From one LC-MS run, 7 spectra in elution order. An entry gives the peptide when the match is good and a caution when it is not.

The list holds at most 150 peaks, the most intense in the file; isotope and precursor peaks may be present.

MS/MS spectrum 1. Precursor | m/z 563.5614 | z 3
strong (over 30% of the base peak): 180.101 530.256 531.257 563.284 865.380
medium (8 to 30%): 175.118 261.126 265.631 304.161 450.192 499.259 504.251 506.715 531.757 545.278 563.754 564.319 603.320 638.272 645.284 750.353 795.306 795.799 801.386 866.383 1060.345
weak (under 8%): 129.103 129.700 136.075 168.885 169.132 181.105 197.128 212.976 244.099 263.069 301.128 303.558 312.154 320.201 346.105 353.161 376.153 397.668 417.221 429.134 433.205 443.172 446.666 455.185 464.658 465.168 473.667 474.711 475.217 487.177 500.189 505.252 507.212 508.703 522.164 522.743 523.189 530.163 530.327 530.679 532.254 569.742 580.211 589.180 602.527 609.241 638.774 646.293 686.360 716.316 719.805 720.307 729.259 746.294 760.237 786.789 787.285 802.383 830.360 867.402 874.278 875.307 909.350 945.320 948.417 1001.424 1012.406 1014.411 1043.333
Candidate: VC[Trioxidation]YHHGNNADPEER (90%)
Calculated mass: 1687.6645 Da
Mass error: -1.3 ppm
Backbone bonds with an ion: 12 of 13
Precursor neutral mass: 1687.662 Da
Ion assignments: Y immonium 136.075, y(1) 175.118, y(4)^2+ 265.631, y(2) 304.161, y(3) 433.205, b(8)^2+ 487.177, y(4) 530.256, y(4) 13C 531.257, y(10)^2+ 569.742, b(10)^2+ 580.211, internal C[Trioxidation]YHH 589.180, y(11)^2+ 638.272, y(11)^2+ 13C 638.774, y(5) 645.284, y(5) 13C 646.293, y(6) 716.316, y(12)^2+ 719.805, y(12)^2+ 13C 720.307, y(13)-17^2+ 786.789, y(13)-17^2+ 13C 787.285, y(13)^2+ 795.306, y(7) 830.360, y(9) 1001.424

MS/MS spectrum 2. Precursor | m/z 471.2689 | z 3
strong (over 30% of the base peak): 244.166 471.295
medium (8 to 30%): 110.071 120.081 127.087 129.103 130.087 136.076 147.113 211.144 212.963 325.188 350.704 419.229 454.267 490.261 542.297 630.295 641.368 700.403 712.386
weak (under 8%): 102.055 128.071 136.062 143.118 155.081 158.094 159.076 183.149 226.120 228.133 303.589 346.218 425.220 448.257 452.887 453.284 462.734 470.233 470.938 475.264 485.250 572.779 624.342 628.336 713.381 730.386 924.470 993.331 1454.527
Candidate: KLDQGVAPLAGTNK (90%)
Calculated mass: 1410.7831 Da
Mass error: +1.3 ppm
Backbone bonds with an ion: 6 of 13
Precursor neutral mass: 1410.785 Da
Ion assignments: y(1)-18 129.103, y(1)-17 130.087, y(1) 147.113, internal GVA 228.133, internal GVAP 325.188, y(7)^2+ 350.704, y(4) 419.229, y(5) 490.261, b(5) 542.297, b(6)-17 624.342, b(6) 641.368, y(7) 700.403, b(7) 712.386

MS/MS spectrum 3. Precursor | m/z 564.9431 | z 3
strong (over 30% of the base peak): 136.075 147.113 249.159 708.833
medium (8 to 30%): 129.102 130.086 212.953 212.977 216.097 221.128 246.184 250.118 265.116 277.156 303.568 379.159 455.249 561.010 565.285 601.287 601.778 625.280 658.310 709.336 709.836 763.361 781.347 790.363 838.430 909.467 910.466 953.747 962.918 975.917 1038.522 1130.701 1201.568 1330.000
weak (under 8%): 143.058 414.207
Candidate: IYTNYEAGKEDYVK (99%)
Calculated mass: 1691.8043 Da
Mass error: +1.9 ppm
Backbone bonds with an ion: 9 of 13
Precursor neutral mass: 1691.807 Da
Ion assignments: y(1)-18 129.102, y(1)-17 130.086, Y immonium 136.075, y(1) 147.113, internal TN 216.097, y(2) 246.184, a(2) 249.159, internal YT 265.116, b(2) 277.156, internal YTN 379.159, y(10)^2+ 601.287, y(11)^2+ 658.310, y(12)^2+ 708.833, y(12)^2+ 13C 709.336, y(12)^2+ 13C2 709.836, y(13)-18^2+ 781.347, y(13)^2+ 790.363, y(7) 838.430, y(8) 909.467, y(8) 13C 910.466, y(9) 1038.522, y(10) 1201.568

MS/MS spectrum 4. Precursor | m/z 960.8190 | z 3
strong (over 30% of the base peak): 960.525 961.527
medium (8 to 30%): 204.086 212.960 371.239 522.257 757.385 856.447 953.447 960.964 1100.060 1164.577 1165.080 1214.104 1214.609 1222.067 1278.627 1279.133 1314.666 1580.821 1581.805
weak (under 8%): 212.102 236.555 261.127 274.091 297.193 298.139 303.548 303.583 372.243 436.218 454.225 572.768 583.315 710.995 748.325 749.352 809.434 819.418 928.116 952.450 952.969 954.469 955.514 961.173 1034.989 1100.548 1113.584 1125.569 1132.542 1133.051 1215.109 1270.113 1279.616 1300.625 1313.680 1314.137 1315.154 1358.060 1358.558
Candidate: VGPAEVEN[Ammonia-loss]ALAEHPAVAESAVVSSPDPVR (35%)
Precursor neutral mass: 2879.435 Da
Ion assignments: internal PAE 298.139, y(3) 371.239, y(3) 13C 372.243, b(5)-18 436.218, b(5) 454.225, y(5) 583.315, y(7) 757.385, y(8) 856.447, b(20)-18^2+ 954.469, y(9) 955.514, y(22)^2+ 1100.060, y(11) 1113.584, y(23)^2+ 1164.577, y(23)^2+ 13C 1165.080, y(24)^2+ 1214.104, y(24)^2+ 13C 1214.609, y(24)^2+ 13C2 1215.109, y(25)-17^2+ 1270.113, y(25)^2+ 1278.627, y(25)^2+ 13C 1279.133, b(13) 1300.625, y(13) 1313.680, y(26)^2+ 1314.137, y(16) 1580.821

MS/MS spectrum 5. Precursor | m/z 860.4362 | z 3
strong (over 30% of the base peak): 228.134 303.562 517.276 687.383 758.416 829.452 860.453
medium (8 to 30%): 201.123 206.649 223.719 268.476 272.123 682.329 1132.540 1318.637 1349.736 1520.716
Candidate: LNFSTPTSSNIVSVC[Propionamide]Q[Deamidated]AAGLGAVDR (85%)
Calculated mass: 2578.2697 Da
Mass error: +6.6 ppm
Backbone bonds with an ion: 7 of 24
Precursor neutral mass: 2578.287 Da
Ion assignments: b(2) 228.134, internal Q[Deamidated]AA 272.123, y(5) 517.276, y(7) 687.383, y(8) 758.416, y(9) 829.452, y(11) 1132.540, y(13) 1318.637

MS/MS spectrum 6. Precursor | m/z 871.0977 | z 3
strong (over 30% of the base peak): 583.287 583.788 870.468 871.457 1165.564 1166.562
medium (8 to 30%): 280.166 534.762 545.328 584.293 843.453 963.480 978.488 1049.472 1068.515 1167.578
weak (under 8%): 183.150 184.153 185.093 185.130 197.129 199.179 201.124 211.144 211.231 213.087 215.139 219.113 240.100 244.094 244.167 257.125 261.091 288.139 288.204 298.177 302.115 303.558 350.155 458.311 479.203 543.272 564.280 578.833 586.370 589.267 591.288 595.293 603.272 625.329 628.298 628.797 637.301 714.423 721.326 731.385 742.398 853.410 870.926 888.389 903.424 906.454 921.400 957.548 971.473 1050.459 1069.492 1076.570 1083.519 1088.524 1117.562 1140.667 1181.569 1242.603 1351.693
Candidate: LTLEHGTMQGPPTEAERAEERTR via the M+2 peak (35%)
Precursor neutral mass: 2610.271 Da (M+2 peak)
Ion assignments: b(2)-18 197.129, b(2) 215.139, b(10)^2+ 534.762, b(11)^2+ 583.287, b(11)^2+ 13C 583.788, b(11)^2+ 13C2 584.293, b(10) 1068.515, y(9) 1117.562, b(11) 1165.564, b(11) 13C 1166.562

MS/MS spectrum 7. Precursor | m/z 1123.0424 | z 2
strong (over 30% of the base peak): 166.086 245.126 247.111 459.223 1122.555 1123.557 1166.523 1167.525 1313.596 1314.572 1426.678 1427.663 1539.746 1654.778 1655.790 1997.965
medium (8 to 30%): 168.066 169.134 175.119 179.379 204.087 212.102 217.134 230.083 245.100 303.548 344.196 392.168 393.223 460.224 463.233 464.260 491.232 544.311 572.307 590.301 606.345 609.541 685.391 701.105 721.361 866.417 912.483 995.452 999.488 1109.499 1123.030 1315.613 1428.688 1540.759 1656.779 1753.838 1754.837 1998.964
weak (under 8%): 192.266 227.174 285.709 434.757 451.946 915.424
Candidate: VM[Oxidation]PFVDILFGNEMEAAAFAR via the M+1 peak (99%)
Calculated mass: 2243.0755 Da
Backbone bonds with an ion: 14 of 19
Precursor neutral mass: 2244.070 Da (M+1 peak)
Ion assignments: y(1) 175.119, internal PF-28 217.134, internal IL 227.174, internal PF 245.126, b(2) 247.111, internal PFV 344.196, y(3) 393.223, internal PFVD 459.223, internal PFVD 13C 460.224, a(4) 463.233, y(4) 464.260, b(4) 491.232, internal PFVDI 572.307, b(5) 590.301, y(6) 606.345, internal PFVDIL 685.391, y(8) 866.417, y(9) 995.452, y(18)^2+ 999.488, y(10) 1109.499, y(11) 1166.523, y(11) 13C 1167.525, y(12) 1313.596, y(13) 1426.678, y(14) 1539.746, y(14) 13C 1540.759, y(15) 1654.778, y(15) 13C 1655.790, y(16) 1753.838, y(16) 13C 1754.837, y(18) 1997.965, y(18) 13C 1998.964

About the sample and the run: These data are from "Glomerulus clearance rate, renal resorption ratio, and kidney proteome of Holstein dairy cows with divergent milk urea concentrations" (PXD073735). In terms of species, the sample is from Bos taurus. Sample details: strain: German Holstein; material: kidney cortex and medulla; medium: total mixed ration, 15% crude protein. The proteins were cleaved with trypsin. Acquisition instrument: Q Exactive HF.